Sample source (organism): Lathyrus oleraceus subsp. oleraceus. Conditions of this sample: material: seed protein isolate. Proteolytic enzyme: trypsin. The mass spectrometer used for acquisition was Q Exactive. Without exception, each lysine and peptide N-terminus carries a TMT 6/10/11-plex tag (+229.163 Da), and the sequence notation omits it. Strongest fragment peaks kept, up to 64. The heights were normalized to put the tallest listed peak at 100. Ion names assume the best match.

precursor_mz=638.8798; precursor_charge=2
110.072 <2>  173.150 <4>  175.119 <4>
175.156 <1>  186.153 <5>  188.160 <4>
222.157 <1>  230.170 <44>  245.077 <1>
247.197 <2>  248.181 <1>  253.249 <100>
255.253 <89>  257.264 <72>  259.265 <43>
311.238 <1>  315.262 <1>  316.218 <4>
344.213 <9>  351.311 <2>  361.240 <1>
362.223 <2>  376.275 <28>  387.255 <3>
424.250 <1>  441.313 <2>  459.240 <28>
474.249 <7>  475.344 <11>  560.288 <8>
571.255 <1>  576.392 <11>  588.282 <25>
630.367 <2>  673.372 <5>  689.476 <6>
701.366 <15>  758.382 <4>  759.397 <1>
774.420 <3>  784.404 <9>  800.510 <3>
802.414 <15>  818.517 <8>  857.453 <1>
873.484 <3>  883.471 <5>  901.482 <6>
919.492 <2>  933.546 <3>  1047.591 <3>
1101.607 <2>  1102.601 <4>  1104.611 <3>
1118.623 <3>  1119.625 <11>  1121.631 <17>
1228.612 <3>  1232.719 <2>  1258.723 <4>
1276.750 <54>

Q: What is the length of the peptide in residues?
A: 7 residues.

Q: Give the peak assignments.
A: 376.275 is y1 +K, 475.344 is y2 +V, 576.392 is y3 +T, 689.476 is y4 +L, 818.517 is y5 +E, 933.546 is y6 +D, 344.213 is b1 +N, 459.240 is b2 +D, 588.282 is b3 +E, 701.366 is b4 +L, 802.414 is b5 +T, 901.482 is b6 +V, 800.510 is y5-H2O, 571.255 is b3-NH3, 784.404 is b5-H2O, 883.471 is b6-H2O, 316.218 is a1, 560.288 is a3, 673.372 is a4, 774.420 is a5, 873.484 is a6, 630.367 is parent-NH3^2, 1276.750 is parent, 230.170 is whole tag

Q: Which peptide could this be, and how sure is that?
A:
1. NDELTVK (0.99)

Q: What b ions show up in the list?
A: b1, b2, b3, b4, b5 and b6.

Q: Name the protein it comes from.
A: Glyceraldehyde-3-phosphate dehydrogenase, cytosolic (GAPC1, P34922, Pisum sativum), residues 59 to 65 (shared; other genes: 3).

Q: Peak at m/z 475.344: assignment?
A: m/z: 475.344 | Ion: y2 | Description: the last 2 residues (VK), charge 1+

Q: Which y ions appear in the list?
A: y1, y2, y3, y4, y5 and y6.